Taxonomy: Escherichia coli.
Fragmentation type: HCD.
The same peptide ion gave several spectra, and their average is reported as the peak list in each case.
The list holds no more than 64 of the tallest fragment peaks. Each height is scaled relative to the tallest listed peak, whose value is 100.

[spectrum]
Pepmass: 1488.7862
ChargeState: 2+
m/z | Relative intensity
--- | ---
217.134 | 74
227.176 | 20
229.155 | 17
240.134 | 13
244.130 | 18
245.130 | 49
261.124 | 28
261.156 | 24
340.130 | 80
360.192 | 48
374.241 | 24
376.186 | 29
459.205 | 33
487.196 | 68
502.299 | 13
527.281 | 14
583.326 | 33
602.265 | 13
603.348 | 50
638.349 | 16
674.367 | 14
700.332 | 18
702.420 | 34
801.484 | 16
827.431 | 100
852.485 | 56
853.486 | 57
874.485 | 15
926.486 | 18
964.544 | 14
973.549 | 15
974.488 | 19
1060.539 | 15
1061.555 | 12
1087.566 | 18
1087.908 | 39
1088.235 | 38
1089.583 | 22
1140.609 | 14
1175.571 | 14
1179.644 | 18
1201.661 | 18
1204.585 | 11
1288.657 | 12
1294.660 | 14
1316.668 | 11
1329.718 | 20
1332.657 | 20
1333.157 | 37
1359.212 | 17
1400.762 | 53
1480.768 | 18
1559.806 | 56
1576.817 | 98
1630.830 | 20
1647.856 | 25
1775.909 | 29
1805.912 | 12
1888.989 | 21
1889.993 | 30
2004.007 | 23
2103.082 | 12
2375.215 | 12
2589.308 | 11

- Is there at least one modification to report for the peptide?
  No.

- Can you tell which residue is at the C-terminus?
  That is lysine (K).

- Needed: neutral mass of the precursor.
  It comes to 2975.558 Da, via (m/z − 1.00728) × 2.

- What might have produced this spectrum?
  - LFKPGMTVVDLGAAPGGWSQYVVTQIGGK | 99%

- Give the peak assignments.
  240.134 is internal-AAP, 244.130 is y3-NH3, 261.156 is b2, 374.241 is y4, 459.205 is internal-GWSQ, 502.299 is y5, 603.348 is y6, 674.367 is b6, 702.420 is y7, 801.484 is y8, 874.485 is b8, 964.544 is y9, 973.549 is b9, 1179.644 is y11, 1201.661 is b11, 1294.660 is y26^2, 1329.718 is b13, 1400.762 is b14, 1480.768 is b15-NH3, 1559.806 is y15-NH3, 1576.817 is y15, 1630.830 is y16-NH3, 1647.856 is y16, 1775.909 is y18, 1888.989 is y19, 1889.993 is y19+i, 2004.007 is y20, 2103.082 is y21

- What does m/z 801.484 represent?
  It is y8 at m/z 801.484: the last 8 residues (VVTQIGGK), charge 1+.